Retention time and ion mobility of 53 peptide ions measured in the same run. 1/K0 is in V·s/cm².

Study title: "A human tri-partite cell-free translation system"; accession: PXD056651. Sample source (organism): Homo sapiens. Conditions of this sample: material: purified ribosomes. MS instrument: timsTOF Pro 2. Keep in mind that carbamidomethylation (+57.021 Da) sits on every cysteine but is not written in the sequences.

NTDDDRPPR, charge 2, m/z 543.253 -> 1/K0 0.832, RT 8.9 min
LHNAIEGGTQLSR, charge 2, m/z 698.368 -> 1/K0 0.954, RT 26.8 min
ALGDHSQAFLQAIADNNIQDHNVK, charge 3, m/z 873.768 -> 1/K0 1.071, RT 72.1 min
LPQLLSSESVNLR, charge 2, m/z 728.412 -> 1/K0 1.014, RT 77.1 min
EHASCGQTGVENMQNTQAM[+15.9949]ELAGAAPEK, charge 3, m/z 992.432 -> 1/K0 1.096, RT 46.0 min
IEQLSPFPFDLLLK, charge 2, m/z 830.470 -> 1/K0 1.070, RT 105.2 min
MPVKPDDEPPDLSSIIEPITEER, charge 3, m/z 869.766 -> 1/K0 0.918, RT 92.9 min
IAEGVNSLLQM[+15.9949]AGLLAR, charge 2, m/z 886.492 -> 1/K0 1.091, RT 103.4 min
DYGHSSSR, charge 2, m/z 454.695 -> 1/K0 0.781, RT 5.2 min
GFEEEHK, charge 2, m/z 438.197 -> 1/K0 0.760, RT 9.1 min
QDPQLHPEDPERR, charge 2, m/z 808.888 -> 1/K0 1.019, RT 19.2 min
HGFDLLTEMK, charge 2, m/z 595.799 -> 1/K0 0.923, RT 68.5 min
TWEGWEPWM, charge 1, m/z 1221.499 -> 1/K0 1.521, RT 104.6 min
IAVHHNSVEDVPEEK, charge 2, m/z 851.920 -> 1/K0 1.058, RT 21.7 min
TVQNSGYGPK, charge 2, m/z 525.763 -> 1/K0 0.817, RT 13.7 min
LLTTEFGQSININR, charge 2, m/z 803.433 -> 1/K0 1.035, RT 74.8 min
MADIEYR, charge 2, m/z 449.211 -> 1/K0 0.805, RT 31.4 min
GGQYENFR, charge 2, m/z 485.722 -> 1/K0 0.803, RT 22.1 min
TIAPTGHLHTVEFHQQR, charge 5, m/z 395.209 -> 1/K0 0.750, RT 34.2 min
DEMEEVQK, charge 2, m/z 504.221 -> 1/K0 0.811, RT 18.5 min
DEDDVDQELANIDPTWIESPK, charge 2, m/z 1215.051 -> 1/K0 1.209, RT 99.7 min
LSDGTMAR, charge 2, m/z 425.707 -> 1/K0 0.768, RT 14.4 min
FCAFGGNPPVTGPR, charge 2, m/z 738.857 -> 1/K0 0.985, RT 60.3 min
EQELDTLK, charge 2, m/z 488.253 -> 1/K0 0.835, RT 29.7 min
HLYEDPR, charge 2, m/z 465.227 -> 1/K0 0.844, RT 15.3 min
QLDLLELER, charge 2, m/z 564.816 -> 1/K0 0.887, RT 79.0 min
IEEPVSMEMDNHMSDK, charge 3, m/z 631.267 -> 1/K0 0.862, RT 50.5 min
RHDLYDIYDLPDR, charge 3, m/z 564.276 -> 1/K0 0.804, RT 62.1 min
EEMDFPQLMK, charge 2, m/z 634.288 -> 1/K0 0.915, RT 75.9 min
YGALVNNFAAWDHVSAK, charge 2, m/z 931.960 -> 1/K0 1.149, RT 75.1 min
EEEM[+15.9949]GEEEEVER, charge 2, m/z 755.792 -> 1/K0 0.965, RT 16.9 min
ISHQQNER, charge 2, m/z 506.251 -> 1/K0 0.820, RT 2.8 min
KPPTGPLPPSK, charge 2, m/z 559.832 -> 1/K0 0.857, RT 21.5 min
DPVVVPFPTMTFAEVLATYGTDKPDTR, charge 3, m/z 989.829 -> 1/K0 1.123, RT 105.0 min
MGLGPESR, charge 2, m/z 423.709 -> 1/K0 0.764, RT 26.1 min
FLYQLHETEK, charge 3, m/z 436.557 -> 1/K0 0.747, RT 41.9 min
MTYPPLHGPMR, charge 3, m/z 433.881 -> 1/K0 0.762, RT 48.1 min
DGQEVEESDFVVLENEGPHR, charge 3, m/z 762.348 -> 1/K0 0.957, RT 68.7 min
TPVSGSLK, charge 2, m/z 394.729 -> 1/K0 0.739, RT 17.9 min
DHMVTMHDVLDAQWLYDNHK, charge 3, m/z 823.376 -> 1/K0 1.023, RT 79.3 min
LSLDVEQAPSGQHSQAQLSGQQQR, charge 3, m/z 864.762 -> 1/K0 0.956, RT 48.2 min
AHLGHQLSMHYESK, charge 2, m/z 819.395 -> 1/K0 1.075, RT 20.3 min
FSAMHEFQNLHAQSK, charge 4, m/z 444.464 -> 1/K0 0.783, RT 43.5 min
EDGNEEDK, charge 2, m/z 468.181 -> 1/K0 0.762, RT 0.1 min
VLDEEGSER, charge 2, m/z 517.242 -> 1/K0 0.825, RT 14.7 min
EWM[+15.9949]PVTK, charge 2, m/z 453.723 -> 1/K0 0.806, RT 29.2 min
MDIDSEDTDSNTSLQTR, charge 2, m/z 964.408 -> 1/K0 1.108, RT 42.3 min
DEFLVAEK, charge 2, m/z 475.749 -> 1/K0 0.805, RT 48.7 min
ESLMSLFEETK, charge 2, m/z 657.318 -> 1/K0 0.943, RT 90.4 min
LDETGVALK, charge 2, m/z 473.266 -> 1/K0 0.810, RT 37.3 min
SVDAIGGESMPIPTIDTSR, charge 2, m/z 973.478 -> 1/K0 1.129, RT 82.7 min
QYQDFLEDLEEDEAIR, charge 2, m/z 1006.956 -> 1/K0 1.146, RT 97.0 min
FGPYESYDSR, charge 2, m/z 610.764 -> 1/K0 0.911, RT 40.3 min